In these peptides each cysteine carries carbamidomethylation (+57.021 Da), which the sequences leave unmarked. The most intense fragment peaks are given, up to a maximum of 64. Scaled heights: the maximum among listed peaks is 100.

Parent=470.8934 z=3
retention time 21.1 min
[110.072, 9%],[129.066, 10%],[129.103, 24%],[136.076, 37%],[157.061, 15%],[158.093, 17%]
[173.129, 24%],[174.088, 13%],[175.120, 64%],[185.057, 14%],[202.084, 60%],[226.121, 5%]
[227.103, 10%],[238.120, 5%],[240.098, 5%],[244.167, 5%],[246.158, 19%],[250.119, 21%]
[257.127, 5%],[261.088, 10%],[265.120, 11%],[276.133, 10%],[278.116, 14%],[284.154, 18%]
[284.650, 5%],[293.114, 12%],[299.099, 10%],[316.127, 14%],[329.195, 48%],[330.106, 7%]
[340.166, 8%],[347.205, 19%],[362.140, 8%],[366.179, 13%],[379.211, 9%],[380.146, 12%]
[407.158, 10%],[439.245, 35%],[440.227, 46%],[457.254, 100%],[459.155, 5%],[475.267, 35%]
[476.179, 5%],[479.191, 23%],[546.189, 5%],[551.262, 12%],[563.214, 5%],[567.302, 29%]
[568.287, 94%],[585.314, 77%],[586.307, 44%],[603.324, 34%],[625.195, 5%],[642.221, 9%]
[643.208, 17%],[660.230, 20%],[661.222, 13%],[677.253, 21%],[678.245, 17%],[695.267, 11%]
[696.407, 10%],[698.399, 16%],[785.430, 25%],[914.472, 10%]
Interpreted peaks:
m/z 175.12: y1
m/z 246.16: y2
m/z 347.21: y3
m/z 475.27: y4
m/z 603.32: y5
m/z 202.08: b2
m/z 316.13: b3
m/z 479.19: b4
m/z 695.27: b6
m/z 158.09: y1-NH3
m/z 329.20: y3-H2O
m/z 457.25: y4-H2O
m/z 585.31: y5-H2O
m/z 698.40: y6-H2O
m/z 785.43: y7-H2O
m/z 914.47: y8-H2O
m/z 185.06: b2-NH3
m/z 299.10: b3-NH3
m/z 677.25: b6-H2O
m/z 678.25: b6-NH3
m/z 174.09: a2
m/z 250.12: int NY-CO
m/z 257.13: int QQ
m/z 265.12: int YE-CO
m/z 278.12: int NY
m/z 293.11: int YE
m/z 362.14: int YES-H2O
m/z 380.15: int YES
m/z 407.16: int NYE
m/z 136.08: imm Y
Proposed peptide: NSNYESIQQTAR (near certain, 99%)
Modified residues: none
Formula: C57H91N19O23
Precursor error: +3.4 ppm
Bonds covered: 9 of 11
From protein: Protein phosphatase PTC7 homolog (PPTC7, Q8NI37)
Species: Homo sapiens
Measured neutral mass: 1409.658 Da
Order taken from the database: N1-S2, E5-S6

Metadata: Biological source: Homo sapiens. The peptides result from digestion with trypsin. Which fragmentation method? HCD.